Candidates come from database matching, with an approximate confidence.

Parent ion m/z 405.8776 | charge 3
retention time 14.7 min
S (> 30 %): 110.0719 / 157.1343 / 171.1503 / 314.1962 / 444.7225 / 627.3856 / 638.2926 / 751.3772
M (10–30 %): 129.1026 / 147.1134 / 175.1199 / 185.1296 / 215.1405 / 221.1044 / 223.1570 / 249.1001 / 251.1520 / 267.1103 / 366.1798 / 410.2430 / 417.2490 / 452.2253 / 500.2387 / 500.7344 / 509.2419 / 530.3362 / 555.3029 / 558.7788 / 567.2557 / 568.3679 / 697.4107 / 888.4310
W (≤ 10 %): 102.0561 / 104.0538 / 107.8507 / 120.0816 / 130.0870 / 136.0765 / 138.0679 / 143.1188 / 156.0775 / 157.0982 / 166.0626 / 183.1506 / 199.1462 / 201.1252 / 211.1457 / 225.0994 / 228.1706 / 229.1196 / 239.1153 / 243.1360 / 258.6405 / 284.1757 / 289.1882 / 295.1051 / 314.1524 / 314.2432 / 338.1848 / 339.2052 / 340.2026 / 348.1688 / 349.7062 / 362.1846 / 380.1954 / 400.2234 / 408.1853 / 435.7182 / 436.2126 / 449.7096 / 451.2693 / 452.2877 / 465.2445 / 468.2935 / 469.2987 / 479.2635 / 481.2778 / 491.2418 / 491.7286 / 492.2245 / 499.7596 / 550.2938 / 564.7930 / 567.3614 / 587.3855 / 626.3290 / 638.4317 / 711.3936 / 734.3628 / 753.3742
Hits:
- VVEHLADNYR (very strong)
Molecular formula: C53H82N16O17
Monoisotopic mass: 1214.6044 Da
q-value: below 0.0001
Fragment assignments:
y(1): 175.1199
y(2): 338.1848
y(3): 452.2253
y(4): 567.2557
y(5): 638.2926
y(6): 751.3772
y(7): 888.4310
y(7)^2+: 444.7225
y(8)^2+: 509.2419
y(9)^2+: 558.7788
b(2): 199.1462
b(4): 465.2445
y(7)-18^2+: 435.7182
y(7)-17^2+: 436.2126
y(8)-18^2+: 500.2387
y(8)-17^2+: 500.7344
a(2): 171.1503
int. LA-28: 157.1343
int. LA: 185.1296
int. VE-28: 201.1252
int. HL-28: 223.1570
int. VE: 229.1196
int. EH-28: 239.1153
int. EH-18: 249.1001
int. HL: 251.1520
int. EH: 267.1103
int. VEH-18: 348.1688
int. EHL-18: 362.1846
int. VEH: 366.1798
int. EHL: 380.1954
int. VEHL: 479.2635
imm E: 102.0561
imm H: 110.0719
imm Y: 136.0765

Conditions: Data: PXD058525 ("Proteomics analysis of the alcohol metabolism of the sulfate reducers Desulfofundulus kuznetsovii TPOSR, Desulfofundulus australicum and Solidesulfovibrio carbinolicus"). Recorded for this sample: material: cells; genotype: wild type; treatment: electron donor: methanol; dose: 20 mM; medium: sulfate basal medium with cobalt and vitamin B12; time: mid-exponential phase. Proteins were cut into peptides with trypsin. Acquired on Orbitrap Exploris 480 with HCD.